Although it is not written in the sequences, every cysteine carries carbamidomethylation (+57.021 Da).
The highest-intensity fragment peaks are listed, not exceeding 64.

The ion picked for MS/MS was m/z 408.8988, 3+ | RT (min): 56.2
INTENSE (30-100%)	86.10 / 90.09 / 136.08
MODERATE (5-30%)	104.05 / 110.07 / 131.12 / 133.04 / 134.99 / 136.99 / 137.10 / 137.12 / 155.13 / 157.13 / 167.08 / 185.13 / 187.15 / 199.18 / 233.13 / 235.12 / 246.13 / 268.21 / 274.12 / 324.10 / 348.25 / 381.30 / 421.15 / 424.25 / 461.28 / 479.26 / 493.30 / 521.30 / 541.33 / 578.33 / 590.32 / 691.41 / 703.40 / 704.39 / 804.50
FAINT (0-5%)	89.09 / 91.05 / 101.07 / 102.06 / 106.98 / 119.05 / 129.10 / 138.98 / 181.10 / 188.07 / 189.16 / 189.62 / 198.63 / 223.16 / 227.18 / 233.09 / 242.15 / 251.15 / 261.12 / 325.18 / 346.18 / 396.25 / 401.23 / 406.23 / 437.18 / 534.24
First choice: K[Label:13C(6)15N(2)]MGVPYCIIK[Label:13C(6)15N(2)]
Reliability: near certain, 99%
Runners-up: nothing close
Modified residues: a heavy SILAC label on K1 and a heavy SILAC label on K10; Molecular formula: C43[13C]12H93N9[15N]4O13S2; Precursor error: +0.4 ppm; Matched intensity: 44%; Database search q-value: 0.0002; Organism: Homo sapiens; Order not fixed by the main ion series: K1-G3
Peak annotations: y1 +K[Label:13C(6)15N(2)] 155.13 | y2 +I 268.21 | y3 +I 381.30 | y4 +C 541.33 | y5 +Y 704.39 | y6++ +P 401.23 | b3 +K[Label:13C(6)15N(2)]MG 325.18 | b4 +V 424.25 | b5 +P 521.30 | y1-H2O 137.12 | a4 396.25 | a5 493.30 | int. PYC 421.15 | int. YCI 437.18 | int. PYCI 534.24 | imm(L/I) 86.10 | imm(M) 104.05 | imm(C(cam)) 133.04 | imm(Y) 136.08

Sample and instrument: Sample source (organism): Homo sapiens. Experimental condition: strain: HEK293; material: cells; extract: streptavidin pulldown; silac mix: light naive cells vs heavy SBP-tagged eIF4A1-expressing cells. Peptides were produced with trypsin as the protease. The spectra were recorded on Q Exactive.